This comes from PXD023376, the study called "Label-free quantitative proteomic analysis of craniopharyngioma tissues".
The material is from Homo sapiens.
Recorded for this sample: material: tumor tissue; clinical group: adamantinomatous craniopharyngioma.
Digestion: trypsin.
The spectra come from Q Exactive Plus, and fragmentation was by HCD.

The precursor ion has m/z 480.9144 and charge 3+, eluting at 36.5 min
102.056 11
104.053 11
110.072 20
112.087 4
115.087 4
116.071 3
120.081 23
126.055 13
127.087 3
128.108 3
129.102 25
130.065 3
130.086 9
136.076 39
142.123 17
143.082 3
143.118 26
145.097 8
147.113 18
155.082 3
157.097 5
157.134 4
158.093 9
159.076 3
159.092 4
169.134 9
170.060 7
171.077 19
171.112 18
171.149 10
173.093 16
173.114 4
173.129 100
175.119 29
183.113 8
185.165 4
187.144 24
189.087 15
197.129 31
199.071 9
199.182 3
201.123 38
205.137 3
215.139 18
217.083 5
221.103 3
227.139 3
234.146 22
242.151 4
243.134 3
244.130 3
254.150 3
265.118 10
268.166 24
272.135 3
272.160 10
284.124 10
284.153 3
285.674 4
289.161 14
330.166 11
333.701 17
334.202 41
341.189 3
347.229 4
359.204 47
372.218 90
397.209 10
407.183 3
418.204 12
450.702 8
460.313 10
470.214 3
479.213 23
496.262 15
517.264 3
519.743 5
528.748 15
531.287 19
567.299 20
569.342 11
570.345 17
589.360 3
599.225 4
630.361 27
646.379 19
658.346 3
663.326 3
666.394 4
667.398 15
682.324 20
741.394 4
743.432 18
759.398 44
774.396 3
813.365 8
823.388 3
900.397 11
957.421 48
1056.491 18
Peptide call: ITAVVGSMDAHPSR - secure, 99%
Mods: none
Calculated mass: 1439.7191 Da
Share of listed intensity explained: 31%
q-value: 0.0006
Protein match: Protein argonaute-1 (AGO1, Q9UL18)
Protein positions: 609-622
Taxon: Homo sapiens
Termini: one end was not made by the enzyme
Order not shown by the fragments: I1-T2, A3-V4, P12-S13
Interpreted peaks: 104.05 [Imm-M], 110.07 [Imm-H], 112.09 [Imm-R-NH3], 158.09 [y1-NH3], 175.12 [y1], 187.14 [a2], 197.13 [b2-H2O], 215.14 [b2], 244.13 [VGS internal], 254.15 [TAV-H2O internal], 268.17 [b3-H2O], 272.16 [TAV internal], 284.15 [y5 2+], 341.19 [y3-H2O], 359.20 [y3], 407.18 [y7 2+], 450.70 [y8 2+], 479.21 [y9 2+], 496.26 [y4], 519.74 [y10-H2O 2+], 528.75 [y10 2+], 567.30 [y5], 682.32 [y6], 741.39 [b8-H2O], 813.37 [y7], 900.40 [y8], 957.42 [y9], 1056.49 [y10]